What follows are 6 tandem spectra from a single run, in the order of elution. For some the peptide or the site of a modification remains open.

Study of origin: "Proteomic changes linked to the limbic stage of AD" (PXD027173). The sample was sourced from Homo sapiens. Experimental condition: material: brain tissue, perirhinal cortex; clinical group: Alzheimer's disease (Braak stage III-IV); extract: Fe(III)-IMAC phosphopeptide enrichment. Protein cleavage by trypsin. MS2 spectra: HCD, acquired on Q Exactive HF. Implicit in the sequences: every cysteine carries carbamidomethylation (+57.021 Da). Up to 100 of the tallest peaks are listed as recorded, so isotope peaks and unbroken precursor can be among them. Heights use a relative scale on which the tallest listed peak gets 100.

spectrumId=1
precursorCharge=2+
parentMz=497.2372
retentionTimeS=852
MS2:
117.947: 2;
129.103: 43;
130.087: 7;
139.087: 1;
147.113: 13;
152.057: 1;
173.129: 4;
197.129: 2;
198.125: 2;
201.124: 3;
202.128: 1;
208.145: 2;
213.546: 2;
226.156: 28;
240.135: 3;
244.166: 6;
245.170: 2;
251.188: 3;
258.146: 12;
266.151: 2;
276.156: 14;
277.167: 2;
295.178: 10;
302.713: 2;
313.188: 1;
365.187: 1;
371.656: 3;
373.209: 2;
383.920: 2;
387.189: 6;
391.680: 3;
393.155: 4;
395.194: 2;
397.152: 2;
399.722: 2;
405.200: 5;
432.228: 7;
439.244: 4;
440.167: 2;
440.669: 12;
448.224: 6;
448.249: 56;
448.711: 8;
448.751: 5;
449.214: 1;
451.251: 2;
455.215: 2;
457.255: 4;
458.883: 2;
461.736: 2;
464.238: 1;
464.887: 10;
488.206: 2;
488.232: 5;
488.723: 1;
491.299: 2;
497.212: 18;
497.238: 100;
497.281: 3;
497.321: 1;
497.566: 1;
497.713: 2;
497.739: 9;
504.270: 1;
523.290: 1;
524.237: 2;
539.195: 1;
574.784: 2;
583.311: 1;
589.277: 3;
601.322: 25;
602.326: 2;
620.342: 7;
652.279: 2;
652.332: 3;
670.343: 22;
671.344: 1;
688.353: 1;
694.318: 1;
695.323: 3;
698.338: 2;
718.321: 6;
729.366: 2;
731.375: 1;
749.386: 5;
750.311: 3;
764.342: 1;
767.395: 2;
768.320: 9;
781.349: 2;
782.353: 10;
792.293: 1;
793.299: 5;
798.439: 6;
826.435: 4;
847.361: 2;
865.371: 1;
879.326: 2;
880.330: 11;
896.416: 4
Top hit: KLPS[Phospho]DEPK
Estimated confidence: good, 90%
Cleavages seen: 5 of 7
Fragment assignments: 129.103 [y1-H2O]; 130.087 [y1-NH3]; 147.113 [y1]; 226.156 [y2-H2O]; 244.166 [y2]; 245.170 [y2 iso1]; 373.209 [y3]; 448.249 [prec-H3PO4 2+]; 448.751 [prec-H3PO4 2+ iso1]; 488.232 [y4]; 488.723 [prec-NH3 2+]; 497.238 [prec 2+]; 523.290 [b5-H3PO4]; 652.332 [b6-H3PO4]; 749.386 [b7-H3PO4]; 750.311 [b6]; 767.395 [y7-H3PO4]; 847.361 [b7]; 865.371 [y7]

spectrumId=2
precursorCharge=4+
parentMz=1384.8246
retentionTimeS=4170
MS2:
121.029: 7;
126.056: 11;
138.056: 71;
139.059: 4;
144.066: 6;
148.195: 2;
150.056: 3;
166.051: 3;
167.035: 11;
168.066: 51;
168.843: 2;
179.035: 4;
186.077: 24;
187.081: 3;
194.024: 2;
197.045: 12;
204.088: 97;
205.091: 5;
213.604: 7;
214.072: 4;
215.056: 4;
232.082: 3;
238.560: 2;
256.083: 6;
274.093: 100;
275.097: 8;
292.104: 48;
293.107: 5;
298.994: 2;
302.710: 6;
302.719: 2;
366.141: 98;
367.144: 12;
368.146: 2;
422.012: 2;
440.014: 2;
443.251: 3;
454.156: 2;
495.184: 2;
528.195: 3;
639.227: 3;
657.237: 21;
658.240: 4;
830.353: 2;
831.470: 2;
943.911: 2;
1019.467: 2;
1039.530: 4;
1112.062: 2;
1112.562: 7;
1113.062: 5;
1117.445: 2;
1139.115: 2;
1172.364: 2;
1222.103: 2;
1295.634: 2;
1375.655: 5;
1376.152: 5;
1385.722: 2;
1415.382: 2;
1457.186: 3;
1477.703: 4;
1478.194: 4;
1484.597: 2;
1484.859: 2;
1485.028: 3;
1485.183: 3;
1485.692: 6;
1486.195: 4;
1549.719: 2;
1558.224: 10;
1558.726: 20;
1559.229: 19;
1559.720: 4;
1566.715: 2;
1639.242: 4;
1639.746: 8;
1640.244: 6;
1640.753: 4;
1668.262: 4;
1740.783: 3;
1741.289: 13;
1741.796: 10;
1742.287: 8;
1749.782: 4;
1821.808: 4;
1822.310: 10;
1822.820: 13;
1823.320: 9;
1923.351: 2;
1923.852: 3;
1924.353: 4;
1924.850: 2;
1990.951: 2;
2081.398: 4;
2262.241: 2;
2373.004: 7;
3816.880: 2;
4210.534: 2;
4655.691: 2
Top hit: none found

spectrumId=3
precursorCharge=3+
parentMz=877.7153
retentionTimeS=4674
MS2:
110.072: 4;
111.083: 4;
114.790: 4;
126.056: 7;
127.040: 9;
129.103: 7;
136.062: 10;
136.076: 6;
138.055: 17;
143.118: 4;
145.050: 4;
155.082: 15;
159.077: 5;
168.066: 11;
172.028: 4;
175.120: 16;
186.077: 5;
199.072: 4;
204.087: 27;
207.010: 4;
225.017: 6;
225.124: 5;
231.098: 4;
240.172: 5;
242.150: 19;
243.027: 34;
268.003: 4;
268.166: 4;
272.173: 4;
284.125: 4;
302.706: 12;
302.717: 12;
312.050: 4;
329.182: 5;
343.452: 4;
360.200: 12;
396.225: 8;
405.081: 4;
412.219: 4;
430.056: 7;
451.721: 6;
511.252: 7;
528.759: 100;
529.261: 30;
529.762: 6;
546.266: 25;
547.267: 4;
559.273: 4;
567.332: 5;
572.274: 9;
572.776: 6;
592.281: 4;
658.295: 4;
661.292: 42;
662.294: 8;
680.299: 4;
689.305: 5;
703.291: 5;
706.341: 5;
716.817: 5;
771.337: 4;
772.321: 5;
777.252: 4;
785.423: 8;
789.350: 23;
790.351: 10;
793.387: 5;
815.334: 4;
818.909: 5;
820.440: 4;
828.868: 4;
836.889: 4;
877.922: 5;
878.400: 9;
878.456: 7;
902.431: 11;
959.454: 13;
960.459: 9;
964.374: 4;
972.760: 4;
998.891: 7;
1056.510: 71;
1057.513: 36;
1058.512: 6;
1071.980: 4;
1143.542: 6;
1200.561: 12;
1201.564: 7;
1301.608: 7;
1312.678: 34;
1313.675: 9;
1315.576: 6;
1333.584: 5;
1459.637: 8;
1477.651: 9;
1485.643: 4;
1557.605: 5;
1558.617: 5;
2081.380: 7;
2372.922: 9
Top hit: LQSTEFSPS[Phospho]GSETGSPGLQNGEGQR at M+1
Estimated confidence: good, 90%
Cleavages seen: 7 of 24
Fragment assignments: 175.120 [y1]; 225.124 [b2-NH3]; 242.150 [b2]; 329.182 [b3]; 360.200 [y3]; 412.219 [b4-H2O]; 546.266 [y5]; 547.267 [y5 iso1]; 559.273 [b5]; 706.341 [b6]; 771.337 [y7-NH3]; 959.454 [b9-H3PO4]; 960.459 [b9-H3PO4 iso1]; 1315.576 [prec 2+]; 1333.584 [b13-H3PO4]; 1477.651 [b15-H3PO4]; 1557.605 [b15-H2O]; 1558.617 [b15-H2O iso1]

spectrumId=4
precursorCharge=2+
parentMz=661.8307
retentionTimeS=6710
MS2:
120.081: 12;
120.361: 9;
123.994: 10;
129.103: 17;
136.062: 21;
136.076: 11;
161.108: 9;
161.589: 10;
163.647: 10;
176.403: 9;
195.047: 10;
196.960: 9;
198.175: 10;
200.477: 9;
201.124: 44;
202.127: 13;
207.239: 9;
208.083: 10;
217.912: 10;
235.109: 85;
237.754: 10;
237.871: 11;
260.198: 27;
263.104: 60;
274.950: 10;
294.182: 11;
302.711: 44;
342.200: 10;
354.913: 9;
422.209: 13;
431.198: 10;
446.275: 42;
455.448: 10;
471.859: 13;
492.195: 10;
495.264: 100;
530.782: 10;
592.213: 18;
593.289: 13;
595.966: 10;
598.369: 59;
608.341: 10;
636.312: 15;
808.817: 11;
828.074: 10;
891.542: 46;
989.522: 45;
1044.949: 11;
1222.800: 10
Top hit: DFAPLT[Phospho]PNIVR
Estimated confidence: fair, 65%
Fragment assignments: 120.081 [F immonium]; 235.109 [a2]; 263.104 [b2]; 431.198 [b4]; 446.275 [y8-H3PO4 2+]; 495.264 [y8 2+]; 530.782 [y9 2+]; 598.369 [y5]; 891.542 [y8-H3PO4]; 989.522 [y8]

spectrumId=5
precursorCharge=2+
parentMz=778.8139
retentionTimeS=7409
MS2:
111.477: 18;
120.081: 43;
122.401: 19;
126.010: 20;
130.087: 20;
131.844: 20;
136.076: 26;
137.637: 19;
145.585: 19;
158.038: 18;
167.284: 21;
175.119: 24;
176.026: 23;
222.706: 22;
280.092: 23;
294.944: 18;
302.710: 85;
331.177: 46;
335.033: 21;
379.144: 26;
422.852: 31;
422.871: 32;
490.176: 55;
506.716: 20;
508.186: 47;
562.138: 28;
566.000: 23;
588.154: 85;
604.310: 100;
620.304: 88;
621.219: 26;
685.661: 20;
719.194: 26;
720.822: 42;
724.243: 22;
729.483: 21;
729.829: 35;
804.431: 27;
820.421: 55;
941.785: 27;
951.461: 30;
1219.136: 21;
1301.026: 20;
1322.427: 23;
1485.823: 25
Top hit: no reliable match

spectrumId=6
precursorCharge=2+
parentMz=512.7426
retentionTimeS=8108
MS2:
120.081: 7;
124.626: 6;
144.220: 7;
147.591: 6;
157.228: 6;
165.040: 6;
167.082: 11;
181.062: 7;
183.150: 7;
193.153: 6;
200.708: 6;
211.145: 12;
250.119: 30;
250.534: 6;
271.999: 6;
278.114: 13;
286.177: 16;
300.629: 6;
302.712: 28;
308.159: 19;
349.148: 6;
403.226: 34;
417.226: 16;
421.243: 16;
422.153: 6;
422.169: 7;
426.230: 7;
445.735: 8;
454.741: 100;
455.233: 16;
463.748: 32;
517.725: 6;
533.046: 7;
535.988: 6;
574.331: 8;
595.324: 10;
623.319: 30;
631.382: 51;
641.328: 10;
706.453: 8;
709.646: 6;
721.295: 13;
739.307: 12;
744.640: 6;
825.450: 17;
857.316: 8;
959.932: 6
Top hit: not identified